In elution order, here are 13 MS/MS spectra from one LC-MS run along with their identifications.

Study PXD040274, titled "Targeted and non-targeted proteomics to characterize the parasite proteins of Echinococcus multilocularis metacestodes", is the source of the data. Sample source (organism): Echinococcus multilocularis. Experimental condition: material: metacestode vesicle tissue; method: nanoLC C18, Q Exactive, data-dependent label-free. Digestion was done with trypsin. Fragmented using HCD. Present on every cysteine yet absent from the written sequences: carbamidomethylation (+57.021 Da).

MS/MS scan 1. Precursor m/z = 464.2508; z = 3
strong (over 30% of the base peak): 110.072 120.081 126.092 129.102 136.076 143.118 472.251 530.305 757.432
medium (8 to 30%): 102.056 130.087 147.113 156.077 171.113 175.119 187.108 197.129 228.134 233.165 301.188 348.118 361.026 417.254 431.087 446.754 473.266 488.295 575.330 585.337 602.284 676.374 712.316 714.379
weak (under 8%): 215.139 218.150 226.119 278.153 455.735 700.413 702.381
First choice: RLSDLETSANKR picked at isotope +1
Estimated probability: 90%
Modifications: none | Monoisotopic mass: 1388.7372 Da | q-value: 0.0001 | Neutral mass: 1389.731 Da (M+1 peak)
What each peak is:
- 102.06: E immonium
- 175.12: y1
- 417.25: y3
- 472.25: b4
- 488.30: y4
- 575.33: y5
- 585.34: b5
- 676.37: y6
- 714.38: b6

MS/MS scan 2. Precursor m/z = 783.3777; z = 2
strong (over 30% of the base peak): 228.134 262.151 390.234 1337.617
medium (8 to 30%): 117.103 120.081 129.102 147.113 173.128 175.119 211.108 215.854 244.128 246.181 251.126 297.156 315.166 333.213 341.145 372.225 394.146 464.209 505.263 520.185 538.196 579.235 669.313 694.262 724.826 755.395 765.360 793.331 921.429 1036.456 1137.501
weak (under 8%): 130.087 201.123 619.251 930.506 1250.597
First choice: VQSLTDKVDDSDSR picked at isotope +1
Estimated probability: 99%
Modifications: none | Monoisotopic mass: 1563.7376 Da | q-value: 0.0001 | Neutral mass: 1564.741 Da (M+1 peak)
What each peak is:
- 173.13: int. SL-28
- 175.12: y1
- 201.12: int. SL
- 211.11: b2-17
- 228.13: b2
- 244.13: int. DK
- 262.15: y2
- 297.16: b3-18
- 315.17: b3
- 464.21: y4
- 579.24: y5
- 669.31: y12^2
- 694.26: y6
- 724.83: y13-17^2
- 755.40: b7-17
- 793.33: y7
- 921.43: y8
- 1036.46: y9
- 1137.50: y10
- 1337.62: y12

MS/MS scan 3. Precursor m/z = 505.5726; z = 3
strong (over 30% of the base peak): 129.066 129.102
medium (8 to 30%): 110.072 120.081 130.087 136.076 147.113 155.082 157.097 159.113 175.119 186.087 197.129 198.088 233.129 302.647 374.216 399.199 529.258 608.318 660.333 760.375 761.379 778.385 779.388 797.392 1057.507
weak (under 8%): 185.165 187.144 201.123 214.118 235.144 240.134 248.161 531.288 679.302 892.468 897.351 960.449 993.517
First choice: GVGAGDPYHEEVQR picked at isotope +1
Estimated probability: 99%
Modifications: none | Monoisotopic mass: 1512.6957 Da | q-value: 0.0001 | Neutral mass: 1513.696 Da (M+1 peak)
What each peak is:
- 110.07: H immonium
- 129.07: int. GA
- 129.10: a2
- 136.08: Y immonium
- 157.10: b2
- 175.12: y1
- 186.09: int. GAG
- 214.12: b3
- 399.20: y6^2
- 529.26: y8^2
- 531.29: y4
- 660.33: y5
- 779.39: y6-18
- 797.39: y6
- 960.45: y7
- 1057.51: y8

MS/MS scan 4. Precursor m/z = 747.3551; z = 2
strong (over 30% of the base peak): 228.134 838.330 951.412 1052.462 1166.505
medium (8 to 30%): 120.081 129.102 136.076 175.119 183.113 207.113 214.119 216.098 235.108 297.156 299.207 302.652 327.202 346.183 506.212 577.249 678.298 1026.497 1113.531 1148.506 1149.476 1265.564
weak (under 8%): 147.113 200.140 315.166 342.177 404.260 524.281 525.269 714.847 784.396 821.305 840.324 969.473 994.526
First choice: AGVVNTICTACGNR picked at isotope +1
Estimated probability: 99%
Modifications: only the fixed ones | Monoisotopic mass: 1491.6922 Da | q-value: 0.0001 | Neutral mass: 1492.696 Da (M+1 peak)
What each peak is:
- 175.12: y1
- 200.14: a3
- 214.12: int. VN
- 216.10: int. NT
- 228.13: b3
- 297.16: int. VNT-18
- 299.21: a4
- 315.17: int. VNT
- 327.20: b4
- 346.18: y3
- 506.21: y4
- 524.28: b6-18
- 525.27: b6-17
- 577.25: y5
- 678.30: y6
- 821.31: y7-17
- 838.33: y7
- 951.41: y8
- 969.47: b10-18
- 1052.46: y9
- 1149.48: y10-17
- 1166.51: y10
- 1265.56: y11

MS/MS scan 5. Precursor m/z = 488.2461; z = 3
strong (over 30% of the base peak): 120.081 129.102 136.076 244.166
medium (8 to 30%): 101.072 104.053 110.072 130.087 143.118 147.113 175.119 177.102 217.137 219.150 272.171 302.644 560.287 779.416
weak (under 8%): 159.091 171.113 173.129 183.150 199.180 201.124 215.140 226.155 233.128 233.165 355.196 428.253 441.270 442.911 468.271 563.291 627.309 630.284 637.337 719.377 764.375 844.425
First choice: KTFSYAGFGMQPK picked at isotope +1
Estimated probability: 90%
Modifications: none | Monoisotopic mass: 1460.7122 Da | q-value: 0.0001 | Neutral mass: 1461.716 Da (M+1 peak)
What each peak is:
- 101.07: Q immonium
- 104.05: M immonium
- 120.08: F immonium
- 129.10: y1-18
- 130.09: y1-17
- 136.08: Y immonium
- 147.11: y1
- 226.16: y2-18
- 244.17: y2
- 355.20: y3-17
- 560.29: y5
- 627.31: b5
- 764.38: y7

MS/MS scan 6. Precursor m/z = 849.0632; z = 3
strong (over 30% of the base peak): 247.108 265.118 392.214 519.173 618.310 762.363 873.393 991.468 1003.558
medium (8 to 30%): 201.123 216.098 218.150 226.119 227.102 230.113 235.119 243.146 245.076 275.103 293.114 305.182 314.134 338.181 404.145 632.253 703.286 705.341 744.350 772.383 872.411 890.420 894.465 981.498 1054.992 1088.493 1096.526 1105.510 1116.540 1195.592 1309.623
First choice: EYEDLANKFESLNTQGSPESSAK picked at isotope +1
Estimated probability: 90%
Modifications: none | Monoisotopic mass: 2543.1664 Da | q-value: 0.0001 | Neutral mass: 2544.168 Da (M+1 peak)
What each peak is:
- 201.12: y2-17
- 216.10: int. NT
- 218.15: y2
- 227.10: int. PE
- 230.11: int. TQ
- 243.15: int. NK
- 245.08: int. ED
- 265.12: a2
- 275.10: b2-18
- 293.11: b2
- 305.18: y3
- 314.13: int. SPE
- 392.21: y4
- 404.15: b3-18
- 519.17: b4-18
- 618.31: y6
- 632.25: b5-18
- 705.34: y7
- 744.35: y8-18
- 762.36: y8
- 872.41: y9-18
- 873.39: y9-17
- 890.42: y9
- 991.47: y10
- 1088.49: y11-17
- 1105.51: y11

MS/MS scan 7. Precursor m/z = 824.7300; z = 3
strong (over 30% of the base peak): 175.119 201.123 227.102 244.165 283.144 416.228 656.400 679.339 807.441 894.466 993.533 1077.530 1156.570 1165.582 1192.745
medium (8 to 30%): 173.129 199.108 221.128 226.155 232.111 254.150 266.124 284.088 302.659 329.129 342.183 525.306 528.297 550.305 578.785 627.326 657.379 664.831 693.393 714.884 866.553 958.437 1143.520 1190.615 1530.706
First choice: FTIGHAWQSDYGDVSKEEVFR picked at isotope +1
Estimated probability: 99%
Modifications: none | Monoisotopic mass: 2470.1553 Da | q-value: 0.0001 | Neutral mass: 2471.168 Da (M+1 peak)
What each peak is:
- 175.12: y1
- 221.13: a2
- 266.12: int. GHA
- 550.31: y4
- 627.33: b6
- 664.83: y11^2
- 679.34: y5
- 807.44: y6
- 894.47: y7
- 958.44: y16^2
- 993.53: y8
- 1143.52: b10
- 1165.58: y10
- 1530.71: y13

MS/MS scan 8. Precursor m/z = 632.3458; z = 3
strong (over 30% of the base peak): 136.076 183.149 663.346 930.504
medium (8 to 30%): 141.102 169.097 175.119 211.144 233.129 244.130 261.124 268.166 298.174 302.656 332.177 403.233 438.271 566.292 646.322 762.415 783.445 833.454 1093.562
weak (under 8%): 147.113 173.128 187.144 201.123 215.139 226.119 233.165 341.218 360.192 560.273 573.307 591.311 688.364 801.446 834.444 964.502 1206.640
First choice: PLSFDKLYPAVPYVER picked at isotope +1
Estimated probability: 99%
Modifications: none | Monoisotopic mass: 1893.0036 Da | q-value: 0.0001 | Neutral mass: 1894.016 Da (M+1 peak)
What each peak is:
- 136.08: Y immonium
- 141.10: int. PA-28
- 169.10: int. PA
- 173.13: int. LS-28
- 175.12: y1
- 183.15: a2
- 201.12: int. LS
- 211.14: b2
- 233.13: int. YP-28
- 244.13: int. DK
- 261.12: int. YP
- 268.17: int. PAV
- 298.17: b3
- 332.18: y5^2
- 360.19: int. VPY
- 403.23: y3
- 560.27: b5
- 566.29: y4
- 646.32: y5-17
- 663.35: y5
- 688.36: b6
- 762.42: y6
- 783.45: b7-18
- 801.45: b7
- 833.45: y7
- 930.50: y8
- 964.50: b8
- 1093.56: y9
- 1206.64: y10

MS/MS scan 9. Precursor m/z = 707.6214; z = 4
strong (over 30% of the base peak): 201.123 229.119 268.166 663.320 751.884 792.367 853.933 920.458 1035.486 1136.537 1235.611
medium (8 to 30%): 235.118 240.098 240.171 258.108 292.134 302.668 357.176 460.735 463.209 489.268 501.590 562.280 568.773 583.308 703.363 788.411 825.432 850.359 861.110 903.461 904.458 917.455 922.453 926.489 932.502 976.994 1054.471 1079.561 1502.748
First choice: VEQLGPHLFVGFPGLVTDKETVCQR picked at isotope +1
Estimated probability: 99%
Modifications: only the fixed ones | Monoisotopic mass: 2825.4534 Da | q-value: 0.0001 | Neutral mass: 2826.456 Da (M+1 peak)
What each peak is:
- 201.12: a2
- 229.12: b2
- 235.12: int. PH
- 240.10: int. EQ-18
- 258.11: int. EQ
- 268.17: int. LGP
- 357.18: b3
- 460.74: y7^2
- 463.21: y3
- 501.59: y13^3
- 562.28: y4
- 568.77: y9^2
- 583.31: int. PGLVTD
- 663.32: y5
- 703.36: y12^2
- 751.88: y13^2
- 792.37: y6
- 825.43: y14^2
- 853.93: y15^2
- 903.46: y16^2
- 920.46: y7
- 976.99: y17^2
- 1035.49: y8
- 1136.54: y9
- 1235.61: y10
- 1502.75: y13

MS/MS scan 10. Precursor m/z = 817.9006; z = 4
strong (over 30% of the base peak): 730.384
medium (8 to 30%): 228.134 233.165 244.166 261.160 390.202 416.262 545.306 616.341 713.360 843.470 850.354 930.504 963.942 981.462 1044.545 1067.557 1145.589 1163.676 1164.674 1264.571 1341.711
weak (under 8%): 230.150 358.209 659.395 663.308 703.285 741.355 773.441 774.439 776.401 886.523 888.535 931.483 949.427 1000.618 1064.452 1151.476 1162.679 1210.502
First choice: TKNEDDFVDSLFNSAKDPVTNSINAEQLR picked at isotope +1
Estimated probability: 99%
Modifications: none | Monoisotopic mass: 3266.5691 Da | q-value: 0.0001 | Neutral mass: 3267.573 Da (M+1 peak)
What each peak is:
- 228.13: int. IN
- 230.15: b2
- 233.17: int. LF-28
- 261.16: int. LF
- 416.26: y3
- 545.31: y4
- 616.34: y5
- 703.29: b6
- 713.36: y6-17
- 730.38: y6
- 843.47: y7
- 850.35: b7
- 930.50: y8
- 949.43: b8
- 963.94: b17^2
- 1044.55: y9
- 1064.45: b9
- 1145.59: y10
- 1151.48: b10
- 1264.57: b11
- 1341.71: y12

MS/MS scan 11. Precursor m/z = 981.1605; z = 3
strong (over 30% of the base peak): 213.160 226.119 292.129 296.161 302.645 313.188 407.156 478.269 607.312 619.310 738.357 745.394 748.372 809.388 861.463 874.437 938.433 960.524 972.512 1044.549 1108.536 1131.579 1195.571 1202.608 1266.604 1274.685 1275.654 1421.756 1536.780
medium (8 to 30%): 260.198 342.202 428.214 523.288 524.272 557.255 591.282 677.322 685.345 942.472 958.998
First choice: IVYQDIAKPQTTEWASGLEAMEM(ox)ALK picked at isotope +2
Estimated probability: 90%
Modifications: oxidation on M23 | Monoisotopic mass: 2938.4456 Da | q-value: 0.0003 | Neutral mass: 2940.460 Da (M+2 peak)
What each peak is:
- 213.16: b2
- 260.20: y2
- 407.16: int. YQD
- 428.21: int. QDIA
- 478.27: y4
- 557.26: int. PQTTE
- 607.31: y5
- 619.31: b5
- 738.36: y6
- 745.39: y7-64
- 809.39: y7
- 874.44: y8-64
- 938.43: y8
- 1108.54: y10
- 1131.58: y11-64
- 1195.57: y11
- 1202.61: y12-64
- 1266.60: y12

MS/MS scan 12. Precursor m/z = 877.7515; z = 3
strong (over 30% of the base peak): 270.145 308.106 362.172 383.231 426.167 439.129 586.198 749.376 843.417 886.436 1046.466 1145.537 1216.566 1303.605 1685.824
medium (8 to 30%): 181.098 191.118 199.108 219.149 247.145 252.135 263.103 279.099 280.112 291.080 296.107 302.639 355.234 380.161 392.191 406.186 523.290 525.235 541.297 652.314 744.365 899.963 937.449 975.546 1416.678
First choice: FCYDFVIPTALSAVCHPFVCAR picked at isotope +1
Estimated probability: 99%
Modifications: only the fixed ones | Monoisotopic mass: 2629.2280 Da | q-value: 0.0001 | Neutral mass: 2630.233 Da (M+1 peak)
What each peak is:
- 181.10: int. PT-18
- 199.11: int. PT
- 219.15: int. FV-28
- 247.15: int. FV
- 252.14: int. PTA-18
- 263.10: int. DF
- 270.15: int. PTA
- 279.10: int. YD
- 280.11: a2
- 308.11: b2
- 362.17: int. DFV
- 383.23: int. IPTA
- 406.19: y3
- 426.17: int. YDF
- 439.13: int. CYD
- 525.24: int. YDFV
- 541.30: int. PTALSA
- 586.20: b4
- 744.37: y13^2
- 749.38: y6
- 843.42: y15^2
- 886.44: y7
- 899.96: y16^2
- 1046.47: y8
- 1145.54: y9
- 1216.57: y10
- 1303.61: y11
- 1416.68: y12
- 1685.82: y15

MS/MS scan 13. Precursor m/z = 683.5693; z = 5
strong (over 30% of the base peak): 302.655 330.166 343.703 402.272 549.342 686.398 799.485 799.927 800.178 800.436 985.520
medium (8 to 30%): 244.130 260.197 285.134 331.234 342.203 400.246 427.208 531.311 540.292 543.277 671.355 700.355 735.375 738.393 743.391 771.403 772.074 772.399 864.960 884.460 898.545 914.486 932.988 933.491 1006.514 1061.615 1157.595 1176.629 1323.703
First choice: TIDLLDKDALTSLFHEFKFDYVIHFAALK picked at isotope +3
Estimated probability: 99%
Modifications: none | Monoisotopic mass: 3409.7962 Da | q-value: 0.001 | Neutral mass: 3412.810 Da (M+3 peak)
What each peak is:
- 244.13: int. DK
- 260.20: y2
- 285.13: int. FH
- 330.17: b3
- 331.23: y3
- 342.20: int. IDL
- 343.70: y6^2
- 400.25: y7^2
- 402.27: y4
- 427.21: int. HFAA
- 531.31: y9^2
- 549.34: y5
- 671.36: b6
- 686.40: y6
- 799.49: y7
- 799.93: y13^2
- 800.44: y13^2 13C
- 898.55: y8
- 914.49: b8
- 932.99: y15^2
- 933.49: y15^2 13C
- 985.52: b9
- 1006.51: y16^2
- 1061.62: y9
- 1176.63: y10
- 1323.70: y11